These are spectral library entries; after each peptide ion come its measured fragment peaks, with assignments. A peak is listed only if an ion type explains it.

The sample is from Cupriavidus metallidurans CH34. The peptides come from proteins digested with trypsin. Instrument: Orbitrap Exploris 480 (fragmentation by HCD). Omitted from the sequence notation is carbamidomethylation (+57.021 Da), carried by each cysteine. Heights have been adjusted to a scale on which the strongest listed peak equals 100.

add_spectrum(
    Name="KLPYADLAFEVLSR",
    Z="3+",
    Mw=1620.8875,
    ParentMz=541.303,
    mz_values=[158.09,175.12,245.13,262.15,300.16,358.21,375.24,447.18,474.30,560.28,603.34,688.37,750.41,773.45,801.45,821.45,872.49],
    intensity_values=[13,57,38,45,16,14,53,57,100,19,63,50,94,11,24,23,20],
    assignment=["y(1)-17","y(1)","y(2)-17","y(2)","int ADL","y(3)-17","y(3)","int PYAD","y(4)","int PYADL","y(5)","b(6)","y(6)","a(7)","b(7)","y(7)","b(8)"]
)
Reliability: high, 99%